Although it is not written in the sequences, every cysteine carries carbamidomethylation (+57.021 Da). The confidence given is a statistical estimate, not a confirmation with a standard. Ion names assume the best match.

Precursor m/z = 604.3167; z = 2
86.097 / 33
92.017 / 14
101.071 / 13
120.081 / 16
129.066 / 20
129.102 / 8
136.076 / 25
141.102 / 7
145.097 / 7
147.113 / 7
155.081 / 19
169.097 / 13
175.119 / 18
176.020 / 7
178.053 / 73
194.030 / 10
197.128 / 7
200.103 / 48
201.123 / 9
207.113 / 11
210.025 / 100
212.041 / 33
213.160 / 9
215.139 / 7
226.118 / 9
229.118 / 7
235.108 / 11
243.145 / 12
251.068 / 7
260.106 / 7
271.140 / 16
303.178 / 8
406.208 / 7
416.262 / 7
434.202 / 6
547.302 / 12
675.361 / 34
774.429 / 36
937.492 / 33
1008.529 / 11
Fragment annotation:
- y1 +R, 175.119
- y2 +Q, 303.178
- y3 +I, 416.262
- y4 +M, 547.302
- y5 +Q, 675.361
- y6 +V, 774.429
- y7 +Y, 937.492
- y8 +A, 1008.529
- b2 +GA, 129.066
- b3 +A, 200.103
- b4 +A, 271.140
- b5 +Y, 434.202
- a2, 101.071
- a4, 243.145
- a5, 406.208
- internal AY-CO, 207.113
- internal AY, 235.108
- internal QM, 260.106
- immonium L/I, 86.097
- immonium Y, 136.076
Peptide: GAAAYVQMIQR
Confidence: 0.99
Modifications: none
Elemental formula: C52H86N16O15S
Intensity explained: 50%
Measured neutral mass: 1206.619 Da
Order not shown by the fragments: G1-A2

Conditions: Digestion: trypsin. The spectra come from Q Exactive, and fragmentation was by HCD.